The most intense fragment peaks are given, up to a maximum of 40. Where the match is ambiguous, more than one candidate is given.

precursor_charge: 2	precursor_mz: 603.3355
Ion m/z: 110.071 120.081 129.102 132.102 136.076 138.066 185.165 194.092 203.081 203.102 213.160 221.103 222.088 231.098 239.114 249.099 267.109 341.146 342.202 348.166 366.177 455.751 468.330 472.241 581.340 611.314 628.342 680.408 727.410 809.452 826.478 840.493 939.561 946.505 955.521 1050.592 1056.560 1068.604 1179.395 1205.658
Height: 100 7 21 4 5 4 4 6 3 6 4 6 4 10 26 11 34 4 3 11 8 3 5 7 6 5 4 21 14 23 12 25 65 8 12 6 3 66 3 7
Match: HEVLVRPDQL 0.99
Modifications: none; Monoisotopic mass: 1204.6564 Da; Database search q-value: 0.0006; Protein: Epithelial splicing regulatory protein 1 (ESRP1, Q6NXG1); Protein positions: 49-58; Residues whose order the peaks leave open: P7-D8
Peak assignments: y_1 = 132.102, y_4 = 472.241, y_5 = 628.342, y_6 = 727.410, y_7 = 840.493, y_8 = 939.561, y_9 = 1068.604, b_2 = 267.109, b_3 = 366.177, b_8 = 946.505, y_5-NH3 = 611.314, y_9-H2O = 1050.592, b_2-H2O = 249.099, b_3-H2O = 348.166, b_9-H2O = 1056.560, a_2 = 239.114, p = 1205.658, internal-VL-CO = 185.165, internal-VL = 213.160, internal-PDQ = 341.146, internal-EVL = 342.202, internal-VLVR = 468.330, immonium H = 110.071

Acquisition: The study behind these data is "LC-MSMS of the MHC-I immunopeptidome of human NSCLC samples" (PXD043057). The sample analysed here came from Homo sapiens. Experimental condition: material: lung tumor tissue; clinical group: non-small cell lung carcinoma; extract: MHC class I immunoprecipitation (W6/32), eluted peptides. The peptides under study were measured in the absence of a protease digestion step. Instrument: orbitrap.